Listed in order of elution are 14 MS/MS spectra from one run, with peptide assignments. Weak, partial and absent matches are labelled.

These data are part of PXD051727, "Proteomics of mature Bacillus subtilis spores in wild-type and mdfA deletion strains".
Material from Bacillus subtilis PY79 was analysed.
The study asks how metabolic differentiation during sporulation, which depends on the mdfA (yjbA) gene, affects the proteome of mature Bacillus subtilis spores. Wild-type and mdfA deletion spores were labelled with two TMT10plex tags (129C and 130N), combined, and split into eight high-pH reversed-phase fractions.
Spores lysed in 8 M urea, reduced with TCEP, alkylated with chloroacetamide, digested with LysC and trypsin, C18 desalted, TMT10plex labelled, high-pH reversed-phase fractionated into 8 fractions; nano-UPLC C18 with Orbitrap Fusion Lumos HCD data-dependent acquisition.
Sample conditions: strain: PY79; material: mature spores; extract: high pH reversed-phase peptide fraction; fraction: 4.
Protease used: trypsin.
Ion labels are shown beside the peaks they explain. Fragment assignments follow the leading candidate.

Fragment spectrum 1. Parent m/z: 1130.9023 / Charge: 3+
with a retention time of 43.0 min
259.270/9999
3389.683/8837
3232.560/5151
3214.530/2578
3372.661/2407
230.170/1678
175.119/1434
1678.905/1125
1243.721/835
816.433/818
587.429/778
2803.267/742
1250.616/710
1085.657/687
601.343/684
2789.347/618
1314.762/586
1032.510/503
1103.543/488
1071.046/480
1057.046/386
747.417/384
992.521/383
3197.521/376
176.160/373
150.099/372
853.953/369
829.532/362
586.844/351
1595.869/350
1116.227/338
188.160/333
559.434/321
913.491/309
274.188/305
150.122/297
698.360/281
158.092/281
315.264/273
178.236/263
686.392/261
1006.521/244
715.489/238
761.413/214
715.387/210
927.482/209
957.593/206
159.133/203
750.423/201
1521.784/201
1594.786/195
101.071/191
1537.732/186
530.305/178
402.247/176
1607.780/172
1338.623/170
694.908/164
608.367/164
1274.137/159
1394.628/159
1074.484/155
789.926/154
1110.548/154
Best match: unknown

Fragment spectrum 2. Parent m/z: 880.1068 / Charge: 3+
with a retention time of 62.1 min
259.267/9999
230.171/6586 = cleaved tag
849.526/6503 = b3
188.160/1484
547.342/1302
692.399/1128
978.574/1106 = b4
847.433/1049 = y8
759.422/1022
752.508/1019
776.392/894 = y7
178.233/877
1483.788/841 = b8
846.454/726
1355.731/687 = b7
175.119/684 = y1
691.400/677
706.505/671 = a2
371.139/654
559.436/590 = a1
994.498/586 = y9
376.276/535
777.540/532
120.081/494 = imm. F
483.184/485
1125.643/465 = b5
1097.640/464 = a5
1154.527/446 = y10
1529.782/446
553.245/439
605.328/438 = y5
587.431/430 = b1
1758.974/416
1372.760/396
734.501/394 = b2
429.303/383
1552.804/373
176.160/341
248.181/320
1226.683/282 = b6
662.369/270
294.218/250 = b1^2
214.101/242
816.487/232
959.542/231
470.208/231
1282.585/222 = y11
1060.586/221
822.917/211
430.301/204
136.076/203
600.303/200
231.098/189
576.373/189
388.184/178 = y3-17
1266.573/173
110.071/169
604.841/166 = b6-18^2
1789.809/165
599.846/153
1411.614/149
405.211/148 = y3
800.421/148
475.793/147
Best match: [+229.1629]-K[+229.1629]FN[+0.9840]EFTEQC[+57.0215]FAGNSLTER isolated at M+1, strong
Taxon: Bacillus subtilis

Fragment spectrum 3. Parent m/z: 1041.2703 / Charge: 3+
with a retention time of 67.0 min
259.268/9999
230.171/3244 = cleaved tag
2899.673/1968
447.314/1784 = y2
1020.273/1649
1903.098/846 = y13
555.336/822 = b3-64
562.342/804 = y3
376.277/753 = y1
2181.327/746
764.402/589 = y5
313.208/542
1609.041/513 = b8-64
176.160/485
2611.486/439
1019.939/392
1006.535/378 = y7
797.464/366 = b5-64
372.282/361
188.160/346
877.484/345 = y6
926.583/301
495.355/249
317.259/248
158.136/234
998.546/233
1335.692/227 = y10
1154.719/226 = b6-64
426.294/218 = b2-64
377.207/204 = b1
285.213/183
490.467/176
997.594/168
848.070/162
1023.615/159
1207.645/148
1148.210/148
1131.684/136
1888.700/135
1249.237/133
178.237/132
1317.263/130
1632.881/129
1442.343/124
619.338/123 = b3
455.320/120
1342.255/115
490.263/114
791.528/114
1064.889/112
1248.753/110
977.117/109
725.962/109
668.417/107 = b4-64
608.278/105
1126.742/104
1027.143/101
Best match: [+229.1629]-M[+15.9949]IEIEK[+229.1629]PK[+229.1629]IETVEISDDAK[+229.1629] isolated at M+1, very strong
Taxon: Bacillus subtilis

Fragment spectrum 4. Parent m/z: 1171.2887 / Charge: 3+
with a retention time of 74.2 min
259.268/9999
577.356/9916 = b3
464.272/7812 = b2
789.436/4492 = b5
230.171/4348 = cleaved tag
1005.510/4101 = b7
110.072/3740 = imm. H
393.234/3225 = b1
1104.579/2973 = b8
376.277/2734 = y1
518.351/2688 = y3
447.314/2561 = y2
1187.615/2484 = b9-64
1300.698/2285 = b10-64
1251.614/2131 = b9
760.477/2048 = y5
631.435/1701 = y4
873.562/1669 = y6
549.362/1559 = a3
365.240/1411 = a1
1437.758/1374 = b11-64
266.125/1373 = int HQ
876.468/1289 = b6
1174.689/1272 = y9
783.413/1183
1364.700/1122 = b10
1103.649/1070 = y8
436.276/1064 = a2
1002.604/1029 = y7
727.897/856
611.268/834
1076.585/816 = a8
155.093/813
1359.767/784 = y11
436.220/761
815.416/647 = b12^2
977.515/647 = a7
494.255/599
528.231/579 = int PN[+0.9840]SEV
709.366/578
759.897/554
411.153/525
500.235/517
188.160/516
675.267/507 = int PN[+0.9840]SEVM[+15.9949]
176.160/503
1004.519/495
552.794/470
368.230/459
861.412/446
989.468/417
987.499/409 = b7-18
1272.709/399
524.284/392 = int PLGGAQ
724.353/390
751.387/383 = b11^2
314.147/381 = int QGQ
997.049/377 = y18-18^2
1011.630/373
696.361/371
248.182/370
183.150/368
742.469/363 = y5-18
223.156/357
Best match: [+229.1629]-YALPN[+0.9840]SEVM[+15.9949]IHQPLGGAQGQATEIEIAAK[+229.1629], very strong
Error: +0.2 ppm
Taxon: Bacillus subtilis

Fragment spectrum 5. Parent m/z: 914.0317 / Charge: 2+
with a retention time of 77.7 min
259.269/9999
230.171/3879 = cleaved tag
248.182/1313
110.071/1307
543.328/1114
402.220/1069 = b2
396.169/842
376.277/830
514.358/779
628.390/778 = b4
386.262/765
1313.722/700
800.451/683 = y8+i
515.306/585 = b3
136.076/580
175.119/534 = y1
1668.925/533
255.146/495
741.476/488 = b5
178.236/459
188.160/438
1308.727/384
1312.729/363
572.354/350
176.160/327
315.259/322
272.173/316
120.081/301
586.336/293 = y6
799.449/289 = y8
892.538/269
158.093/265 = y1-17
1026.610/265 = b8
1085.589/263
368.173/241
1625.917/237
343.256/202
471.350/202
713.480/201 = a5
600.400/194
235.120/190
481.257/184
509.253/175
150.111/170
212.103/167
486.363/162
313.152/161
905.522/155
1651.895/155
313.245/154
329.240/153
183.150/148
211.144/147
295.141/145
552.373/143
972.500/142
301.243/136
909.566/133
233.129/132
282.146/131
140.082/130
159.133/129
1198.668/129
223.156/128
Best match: [+229.1629]-GDLLLIGDVNPGGTVR isolated at M+2, moderate

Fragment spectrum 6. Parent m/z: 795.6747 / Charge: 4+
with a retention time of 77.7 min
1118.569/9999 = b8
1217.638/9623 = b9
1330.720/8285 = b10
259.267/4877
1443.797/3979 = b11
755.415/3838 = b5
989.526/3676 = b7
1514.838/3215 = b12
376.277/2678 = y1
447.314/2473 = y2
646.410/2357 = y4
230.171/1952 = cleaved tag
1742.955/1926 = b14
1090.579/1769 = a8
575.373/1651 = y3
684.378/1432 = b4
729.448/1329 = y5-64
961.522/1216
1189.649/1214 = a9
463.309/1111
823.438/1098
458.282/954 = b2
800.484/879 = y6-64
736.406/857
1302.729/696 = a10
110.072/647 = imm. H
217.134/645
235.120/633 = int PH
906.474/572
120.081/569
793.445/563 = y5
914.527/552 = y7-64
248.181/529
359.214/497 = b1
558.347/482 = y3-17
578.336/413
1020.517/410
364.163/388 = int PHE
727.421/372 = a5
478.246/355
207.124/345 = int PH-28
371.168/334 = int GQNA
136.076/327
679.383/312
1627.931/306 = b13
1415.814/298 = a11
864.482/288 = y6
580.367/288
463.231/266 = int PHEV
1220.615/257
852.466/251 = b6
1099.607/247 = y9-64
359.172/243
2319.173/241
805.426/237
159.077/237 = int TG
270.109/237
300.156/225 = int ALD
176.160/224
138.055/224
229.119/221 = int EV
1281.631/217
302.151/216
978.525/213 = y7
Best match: [+229.1629]-EVPEAPHEVLLALDATTGQNAM[+15.9949]AQAK[+229.1629] isolated at M+1, strong; else [+229.1629]-EVPEAPHEVLLALDATTGQ[+0.9840]NAM[+15.9949]AQAK[+229.1629], very weak
Deamidation and a 13C precursor both add about 1 Da.
Taxon: Bacillus subtilis

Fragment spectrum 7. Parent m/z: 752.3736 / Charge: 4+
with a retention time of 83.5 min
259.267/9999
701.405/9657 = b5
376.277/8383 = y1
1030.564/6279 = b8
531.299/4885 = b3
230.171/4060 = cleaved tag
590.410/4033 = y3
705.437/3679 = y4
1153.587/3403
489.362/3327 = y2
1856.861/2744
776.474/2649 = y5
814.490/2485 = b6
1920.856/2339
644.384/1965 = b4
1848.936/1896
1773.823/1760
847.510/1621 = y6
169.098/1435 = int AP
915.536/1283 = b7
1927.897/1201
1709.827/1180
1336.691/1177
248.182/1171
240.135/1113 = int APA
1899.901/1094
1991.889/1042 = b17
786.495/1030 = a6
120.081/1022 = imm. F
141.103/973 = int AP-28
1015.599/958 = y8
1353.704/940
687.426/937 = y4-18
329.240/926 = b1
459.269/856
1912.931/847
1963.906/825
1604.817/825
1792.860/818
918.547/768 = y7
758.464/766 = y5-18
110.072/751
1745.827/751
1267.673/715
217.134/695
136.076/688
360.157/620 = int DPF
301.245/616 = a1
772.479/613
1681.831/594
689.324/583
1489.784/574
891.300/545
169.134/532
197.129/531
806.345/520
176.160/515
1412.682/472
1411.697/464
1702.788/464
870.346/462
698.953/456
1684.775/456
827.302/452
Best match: [+229.1629]-VSDLGITDPFDMGSAM[+15.9949]APAAADTIK[+229.1629] and a potassium ion in place of a proton (+37.956 Da), position not fixed by the fragments, weak; else [+229.1629]-VSDLGITDPFDM[+15.9949]GSAMAPAAADTIK[+229.1629] plus a potassium ion in place of a proton (+37.956 Da), site not determined, very weak
The peaks do not settle the modification site.
Taxon: Bacillus subtilis

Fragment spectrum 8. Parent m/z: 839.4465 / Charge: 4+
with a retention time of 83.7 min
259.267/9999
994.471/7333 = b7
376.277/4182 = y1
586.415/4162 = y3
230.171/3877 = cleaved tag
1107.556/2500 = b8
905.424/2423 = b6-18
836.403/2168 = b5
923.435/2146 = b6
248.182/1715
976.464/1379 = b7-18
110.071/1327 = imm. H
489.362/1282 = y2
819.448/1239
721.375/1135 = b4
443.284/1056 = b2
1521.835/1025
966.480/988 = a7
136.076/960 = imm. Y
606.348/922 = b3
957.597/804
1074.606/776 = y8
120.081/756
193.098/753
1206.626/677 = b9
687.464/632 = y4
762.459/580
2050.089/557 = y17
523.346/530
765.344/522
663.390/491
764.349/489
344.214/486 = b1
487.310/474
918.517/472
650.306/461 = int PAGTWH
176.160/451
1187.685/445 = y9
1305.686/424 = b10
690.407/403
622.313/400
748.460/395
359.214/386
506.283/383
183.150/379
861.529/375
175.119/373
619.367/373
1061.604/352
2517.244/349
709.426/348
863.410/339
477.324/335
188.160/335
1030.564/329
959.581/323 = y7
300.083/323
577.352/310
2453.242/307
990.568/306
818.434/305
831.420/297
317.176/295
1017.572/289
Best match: [+229.1629]-NVYDDSAIVVPAGTWHNVIN[+0.9840]TGNTPLK[+229.1629], strong
Error: -2.8 ppm
Taxon: Bacillus subtilis

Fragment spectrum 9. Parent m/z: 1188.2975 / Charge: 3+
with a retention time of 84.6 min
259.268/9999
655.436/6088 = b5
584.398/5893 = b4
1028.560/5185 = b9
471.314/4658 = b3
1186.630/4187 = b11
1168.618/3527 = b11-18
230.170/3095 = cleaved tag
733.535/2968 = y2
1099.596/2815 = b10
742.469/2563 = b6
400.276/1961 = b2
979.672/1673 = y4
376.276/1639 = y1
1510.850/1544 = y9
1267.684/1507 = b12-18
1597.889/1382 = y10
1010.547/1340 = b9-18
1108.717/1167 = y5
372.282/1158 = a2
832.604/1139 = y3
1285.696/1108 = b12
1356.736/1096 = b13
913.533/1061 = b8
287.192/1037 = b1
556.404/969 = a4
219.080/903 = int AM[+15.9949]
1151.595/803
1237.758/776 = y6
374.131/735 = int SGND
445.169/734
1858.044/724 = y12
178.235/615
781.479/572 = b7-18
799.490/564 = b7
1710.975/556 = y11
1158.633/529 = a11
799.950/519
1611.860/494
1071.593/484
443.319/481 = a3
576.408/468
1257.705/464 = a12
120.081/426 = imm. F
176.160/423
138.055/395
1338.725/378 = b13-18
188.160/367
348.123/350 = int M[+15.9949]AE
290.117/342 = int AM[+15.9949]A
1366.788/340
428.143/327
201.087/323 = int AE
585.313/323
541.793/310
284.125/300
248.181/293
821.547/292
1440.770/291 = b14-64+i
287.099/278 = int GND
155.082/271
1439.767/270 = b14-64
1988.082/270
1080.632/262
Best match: [+229.1629]-GIAIASGNDASVAM[+15.9949]AEFISGSEEEFVK[+229.1629]K[+229.1629] isolated at M+2, very strong
Taxon: Bacillus subtilis

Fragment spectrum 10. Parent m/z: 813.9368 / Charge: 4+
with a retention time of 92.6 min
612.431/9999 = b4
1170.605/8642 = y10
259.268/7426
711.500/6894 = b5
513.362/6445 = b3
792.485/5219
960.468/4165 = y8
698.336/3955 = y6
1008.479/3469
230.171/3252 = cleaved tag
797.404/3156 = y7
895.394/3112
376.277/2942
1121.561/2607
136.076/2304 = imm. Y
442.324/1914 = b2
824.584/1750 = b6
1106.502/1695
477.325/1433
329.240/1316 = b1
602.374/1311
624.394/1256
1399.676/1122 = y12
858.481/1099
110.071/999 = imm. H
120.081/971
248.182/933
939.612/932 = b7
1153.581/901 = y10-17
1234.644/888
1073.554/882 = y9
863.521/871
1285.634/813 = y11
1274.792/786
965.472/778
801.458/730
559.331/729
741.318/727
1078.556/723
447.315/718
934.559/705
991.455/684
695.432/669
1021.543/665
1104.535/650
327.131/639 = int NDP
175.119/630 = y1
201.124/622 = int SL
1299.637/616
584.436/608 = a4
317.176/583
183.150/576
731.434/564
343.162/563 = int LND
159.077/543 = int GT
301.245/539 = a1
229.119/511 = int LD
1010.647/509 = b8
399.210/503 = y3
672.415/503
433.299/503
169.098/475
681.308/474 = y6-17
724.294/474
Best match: [+229.1629]-VLAVVLDAGTNQESLLNDPLYVGNQHSR isolated at M+1, strong
Taxon: Bacillus subtilis

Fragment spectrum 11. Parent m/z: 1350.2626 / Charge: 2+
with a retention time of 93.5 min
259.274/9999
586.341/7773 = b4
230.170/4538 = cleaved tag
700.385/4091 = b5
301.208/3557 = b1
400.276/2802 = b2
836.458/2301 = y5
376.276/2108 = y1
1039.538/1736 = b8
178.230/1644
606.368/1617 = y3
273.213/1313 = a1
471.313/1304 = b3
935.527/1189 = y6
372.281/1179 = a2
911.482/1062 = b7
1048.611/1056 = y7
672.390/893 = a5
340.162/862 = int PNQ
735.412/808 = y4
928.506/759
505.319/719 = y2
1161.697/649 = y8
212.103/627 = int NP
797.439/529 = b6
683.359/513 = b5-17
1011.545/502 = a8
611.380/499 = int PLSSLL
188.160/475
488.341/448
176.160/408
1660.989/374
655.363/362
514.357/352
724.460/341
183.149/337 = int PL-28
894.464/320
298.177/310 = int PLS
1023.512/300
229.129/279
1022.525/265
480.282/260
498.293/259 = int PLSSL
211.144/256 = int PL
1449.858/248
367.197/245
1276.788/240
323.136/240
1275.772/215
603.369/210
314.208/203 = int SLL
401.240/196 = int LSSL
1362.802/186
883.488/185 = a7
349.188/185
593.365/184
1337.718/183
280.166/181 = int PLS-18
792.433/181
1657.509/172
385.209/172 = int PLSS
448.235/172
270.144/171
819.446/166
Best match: [+229.1629]-AVADNPNQPLSSLLLVTETEK[+229.1629] isolated at M+2, very strong
Taxon: Bacillus subtilis

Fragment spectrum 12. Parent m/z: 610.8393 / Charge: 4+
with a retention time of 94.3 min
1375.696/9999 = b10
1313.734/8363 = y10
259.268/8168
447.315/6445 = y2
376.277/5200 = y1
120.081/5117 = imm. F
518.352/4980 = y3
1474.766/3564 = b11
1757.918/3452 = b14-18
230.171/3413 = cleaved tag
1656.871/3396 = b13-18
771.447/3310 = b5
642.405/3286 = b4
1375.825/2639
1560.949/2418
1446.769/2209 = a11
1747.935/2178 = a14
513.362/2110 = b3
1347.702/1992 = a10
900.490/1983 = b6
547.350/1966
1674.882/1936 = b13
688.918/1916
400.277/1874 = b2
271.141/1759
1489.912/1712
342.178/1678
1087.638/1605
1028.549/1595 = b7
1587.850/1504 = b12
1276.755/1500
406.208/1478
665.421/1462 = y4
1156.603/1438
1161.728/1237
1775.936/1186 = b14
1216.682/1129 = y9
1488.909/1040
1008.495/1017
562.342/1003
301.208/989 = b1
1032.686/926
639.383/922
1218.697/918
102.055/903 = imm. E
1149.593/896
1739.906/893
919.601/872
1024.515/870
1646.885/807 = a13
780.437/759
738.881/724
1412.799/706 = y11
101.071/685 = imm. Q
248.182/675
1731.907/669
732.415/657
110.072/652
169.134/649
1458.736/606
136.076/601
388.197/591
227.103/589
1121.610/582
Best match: [+229.1629]-AVLEEEQVPEVLSTFAAK[+229.1629] with a sodium ion in place of a proton (+21.982 Da) (unlocalised), strong
Taxon: Bacillus subtilis

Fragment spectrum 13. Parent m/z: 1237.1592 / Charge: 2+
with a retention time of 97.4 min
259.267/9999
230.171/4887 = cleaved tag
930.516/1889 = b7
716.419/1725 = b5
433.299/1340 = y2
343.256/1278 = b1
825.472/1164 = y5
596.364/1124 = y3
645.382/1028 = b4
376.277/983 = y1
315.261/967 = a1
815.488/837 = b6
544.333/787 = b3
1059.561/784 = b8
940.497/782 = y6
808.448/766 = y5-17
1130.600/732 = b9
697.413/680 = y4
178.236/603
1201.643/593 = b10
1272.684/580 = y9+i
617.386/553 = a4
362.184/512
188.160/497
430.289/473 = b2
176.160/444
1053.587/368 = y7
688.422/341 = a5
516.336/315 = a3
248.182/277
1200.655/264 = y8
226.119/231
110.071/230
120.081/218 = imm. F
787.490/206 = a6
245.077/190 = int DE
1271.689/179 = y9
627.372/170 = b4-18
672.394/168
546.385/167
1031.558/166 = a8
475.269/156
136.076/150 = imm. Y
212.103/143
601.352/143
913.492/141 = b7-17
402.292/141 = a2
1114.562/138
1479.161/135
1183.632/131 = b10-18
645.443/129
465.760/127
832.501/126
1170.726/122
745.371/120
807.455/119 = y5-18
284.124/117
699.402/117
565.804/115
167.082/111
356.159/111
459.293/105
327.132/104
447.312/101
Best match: [+229.1629]-ISNTAVDEAAAFIDQTYGK[+229.1629] isolated at M+1, very strong
Taxon: Bacillus subtilis

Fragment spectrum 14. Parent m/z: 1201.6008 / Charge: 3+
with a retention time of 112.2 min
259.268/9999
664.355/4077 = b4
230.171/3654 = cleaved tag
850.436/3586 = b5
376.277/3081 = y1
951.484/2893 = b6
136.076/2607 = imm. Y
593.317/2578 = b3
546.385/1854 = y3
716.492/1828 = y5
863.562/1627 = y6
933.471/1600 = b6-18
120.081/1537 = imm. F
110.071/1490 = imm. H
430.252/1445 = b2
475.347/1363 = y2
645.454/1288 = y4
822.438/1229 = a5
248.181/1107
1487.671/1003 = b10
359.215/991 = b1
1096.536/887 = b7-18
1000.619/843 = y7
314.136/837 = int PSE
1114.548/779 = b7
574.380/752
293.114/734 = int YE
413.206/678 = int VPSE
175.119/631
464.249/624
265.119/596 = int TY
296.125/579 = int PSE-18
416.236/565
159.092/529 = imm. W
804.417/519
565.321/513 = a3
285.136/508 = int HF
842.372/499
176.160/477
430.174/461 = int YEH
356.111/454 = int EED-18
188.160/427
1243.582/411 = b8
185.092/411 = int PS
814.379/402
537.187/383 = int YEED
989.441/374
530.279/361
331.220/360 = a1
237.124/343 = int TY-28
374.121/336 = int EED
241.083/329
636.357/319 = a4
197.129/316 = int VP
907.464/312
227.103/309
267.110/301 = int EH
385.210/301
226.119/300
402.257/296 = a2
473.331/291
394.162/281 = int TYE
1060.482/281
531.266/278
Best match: [+229.1629]-EAYAWTYEEDFYVPSEVYEHFAVAVK[+229.1629] isolated at M+2, very strong
Taxon: Bacillus subtilis